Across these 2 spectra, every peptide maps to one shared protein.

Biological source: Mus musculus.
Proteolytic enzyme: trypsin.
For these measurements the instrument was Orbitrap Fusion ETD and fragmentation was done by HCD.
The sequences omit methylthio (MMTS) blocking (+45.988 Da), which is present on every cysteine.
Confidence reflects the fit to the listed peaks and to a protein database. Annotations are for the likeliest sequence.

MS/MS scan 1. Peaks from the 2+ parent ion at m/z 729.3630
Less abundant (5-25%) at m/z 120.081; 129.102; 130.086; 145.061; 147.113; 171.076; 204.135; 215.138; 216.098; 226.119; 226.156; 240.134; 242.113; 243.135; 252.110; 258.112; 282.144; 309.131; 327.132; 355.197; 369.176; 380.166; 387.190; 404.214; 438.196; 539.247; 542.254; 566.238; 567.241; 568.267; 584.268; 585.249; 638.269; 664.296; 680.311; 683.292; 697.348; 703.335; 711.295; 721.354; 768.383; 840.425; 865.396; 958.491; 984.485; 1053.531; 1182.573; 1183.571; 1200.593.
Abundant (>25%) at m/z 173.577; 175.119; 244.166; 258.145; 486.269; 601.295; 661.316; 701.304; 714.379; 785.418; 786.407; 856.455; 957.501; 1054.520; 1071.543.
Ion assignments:
m/z 129.102: y1-H2O
m/z 130.086: y1-NH3
m/z 145.061: b2
m/z 147.113: y1
m/z 215.138: internal LE-CO
m/z 216.098: internal NT
m/z 226.119: internal QP
m/z 226.156: y2-H2O
m/z 240.134: b3-H2O
m/z 243.135: internal LE
m/z 244.166: y2
m/z 258.145: b3
m/z 355.197: y3-NH3
m/z 369.176: b4-H2O
m/z 387.190: b4
m/z 486.269: y4
m/z 584.268: b6-H2O
m/z 585.249: b6-NH3
m/z 601.295: y5
m/z 697.348: y6-NH3
m/z 714.379: y6
m/z 768.383: y7-NH3
m/z 785.418: y7
m/z 856.455: y8
m/z 957.501: y9
m/z 1053.531: y10-H2O
m/z 1054.520: y10-NH3
m/z 1071.543: y10
m/z 1182.573: y11-H2O
m/z 1183.571: y11-NH3
m/z 1200.593: y11
Matches:
- SGLENTAALDNQPK: almost certain, 99%

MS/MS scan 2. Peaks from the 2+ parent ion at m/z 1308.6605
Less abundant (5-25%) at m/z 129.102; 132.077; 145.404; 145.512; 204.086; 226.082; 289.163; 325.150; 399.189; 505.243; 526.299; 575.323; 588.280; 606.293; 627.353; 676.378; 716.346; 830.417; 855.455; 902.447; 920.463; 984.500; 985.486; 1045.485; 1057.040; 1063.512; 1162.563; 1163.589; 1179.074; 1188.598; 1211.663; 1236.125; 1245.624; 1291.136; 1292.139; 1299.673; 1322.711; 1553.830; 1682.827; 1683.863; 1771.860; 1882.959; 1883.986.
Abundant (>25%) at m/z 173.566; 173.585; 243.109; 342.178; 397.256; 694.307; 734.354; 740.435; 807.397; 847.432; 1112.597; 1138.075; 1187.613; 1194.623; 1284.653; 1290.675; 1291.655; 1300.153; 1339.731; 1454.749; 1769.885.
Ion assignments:
m/z 129.102: y1-H2O
m/z 226.082: b2-NH3
m/z 243.109: b2
m/z 325.150: b3-NH3
m/z 342.178: b3
m/z 397.256: y3
m/z 505.243: b4
m/z 526.299: y4
m/z 588.280: b5-H2O
m/z 606.293: b5
m/z 627.353: y5
m/z 716.346: b6-H2O
m/z 734.354: b6
m/z 740.435: y6
m/z 830.417: b7-NH3
m/z 847.432: b7
m/z 855.455: y7
m/z 984.500: y8
m/z 1045.485: b9-H2O
m/z 1063.512: b9
m/z 1112.597: y9
m/z 1138.075: y19++
m/z 1162.563: b10
m/z 1179.074: b20++
m/z 1187.613: y20++
m/z 1194.623: y10-NH3
m/z 1211.663: y10
m/z 1299.673: parent-H2O++
m/z 1300.153: parent-NH3++
m/z 1322.711: y11-NH3
m/z 1339.731: y11
m/z 1454.749: y12
m/z 1553.830: y13
m/z 1682.827: y14
m/z 1769.885: y15
m/z 1882.959: y16
Matches:
- NQVYTQLSEVDQVKEDLTEHIK: almost certain, 99%

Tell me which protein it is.
Melanoma inhibitory activity protein 2 (Mia2, Q91ZV0).

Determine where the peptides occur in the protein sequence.
SGLENTAALDNQPK (892-905), NQVYTQLSEVDQVKEDLTEHIK (929-950).

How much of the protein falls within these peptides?
The sequence coverage is 36 of 1396 residues, equal to 3%.